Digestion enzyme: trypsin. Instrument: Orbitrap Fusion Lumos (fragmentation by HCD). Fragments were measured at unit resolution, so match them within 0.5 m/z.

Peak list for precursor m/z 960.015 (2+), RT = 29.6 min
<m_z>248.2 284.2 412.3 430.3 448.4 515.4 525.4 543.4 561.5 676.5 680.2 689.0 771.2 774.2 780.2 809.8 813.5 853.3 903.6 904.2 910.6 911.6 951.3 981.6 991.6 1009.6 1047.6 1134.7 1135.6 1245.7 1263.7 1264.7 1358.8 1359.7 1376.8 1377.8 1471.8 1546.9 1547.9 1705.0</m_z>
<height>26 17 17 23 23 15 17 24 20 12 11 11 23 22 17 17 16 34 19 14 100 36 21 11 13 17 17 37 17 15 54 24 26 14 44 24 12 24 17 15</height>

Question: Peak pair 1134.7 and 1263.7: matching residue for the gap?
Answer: A difference of 129.0 is observed; it matches glutamate (E), residue mass 129.0.

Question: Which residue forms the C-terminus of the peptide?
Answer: Lysine, symbol K.

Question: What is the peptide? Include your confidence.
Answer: ITSAGLIESHPHDISITK (99%)

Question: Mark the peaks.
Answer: y2 (248.2), b3-H2O (284.2), b5-H2O (412.3), b5 (430.3), y4 (448.4), a6 (515.4), b6-H2O (525.4), b6 (543.4), y5 (561.5), y6 (676.5), b13++ or y12-H2O++ (680.2), y12++ (689.0), y14++ (774.2), b15++ (780.2), y15++ (809.8), y7 (813.5), y16++ (853.3), y17++ (903.6), y8 (910.6), y8 M+1 (911.6), prec-H2O++ (951.3), a10 (981.6), b10-H2O (991.6), b10 (1009.6), y9 (1047.6), y10 (1134.7), y10 M+1 (1135.6), y11-H2O (1245.7), y11 (1263.7), y11 M+1 (1264.7), b13 (1358.8), y12 (1376.8), y12 M+1 (1377.8), b14 (1471.8), y14 (1546.9), y14 M+1 (1547.9), y16 (1705.0)

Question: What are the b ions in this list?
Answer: b5, b6, b10, b13, b14 and b15.

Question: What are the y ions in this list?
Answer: y2, y4, y5, y6, y7, y8, y9, y10, y11, y12, y14, y15, y16 and y17.

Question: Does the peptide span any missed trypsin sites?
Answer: No, none.